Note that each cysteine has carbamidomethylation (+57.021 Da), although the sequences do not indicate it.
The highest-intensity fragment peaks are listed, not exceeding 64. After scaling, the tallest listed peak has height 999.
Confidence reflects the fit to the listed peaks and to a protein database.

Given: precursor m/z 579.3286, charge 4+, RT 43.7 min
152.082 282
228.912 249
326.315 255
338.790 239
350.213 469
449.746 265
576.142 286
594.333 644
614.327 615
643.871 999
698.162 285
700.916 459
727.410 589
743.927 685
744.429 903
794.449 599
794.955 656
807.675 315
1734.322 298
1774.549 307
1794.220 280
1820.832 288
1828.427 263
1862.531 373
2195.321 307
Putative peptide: AVRSEALTSLVERKQKTRNQ [0.90]
Mods: none
Backbone bonds with an ion: 5 of 19
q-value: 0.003
Protein: Eukaryotic translation initiation factor 3 subunit E (LOC113502235, A0A7E5WFR3)
Protein positions: 417-436
Observed mass: 2313.285 Da
Cleavage: one end was not made by the enzyme
Fragment annotation: 594.333: y9++, 614.327: b6, 643.871: y10++, 727.410: b7, 743.927: y12++, 744.429: y12++ isotope, 794.449: y13++, 794.955: y13++ isotope

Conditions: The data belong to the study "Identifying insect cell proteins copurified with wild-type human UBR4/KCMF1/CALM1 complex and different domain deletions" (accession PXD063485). The sample is from Trichoplusia ni. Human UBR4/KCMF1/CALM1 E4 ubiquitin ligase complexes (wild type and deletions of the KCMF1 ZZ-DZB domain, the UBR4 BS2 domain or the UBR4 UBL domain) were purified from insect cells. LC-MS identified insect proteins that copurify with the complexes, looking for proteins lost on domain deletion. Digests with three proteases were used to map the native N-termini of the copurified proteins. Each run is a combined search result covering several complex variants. Sample details: strain: High Five cells; material: purified recombinant human UBR4/KCMF1/CALM1 complex with copurified insect proteins; extract: HisTrap affinity and size-exclusion purification. Protease: Asp-N. Fragmentation: HCD; instrument: Orbitrap Exploris 480.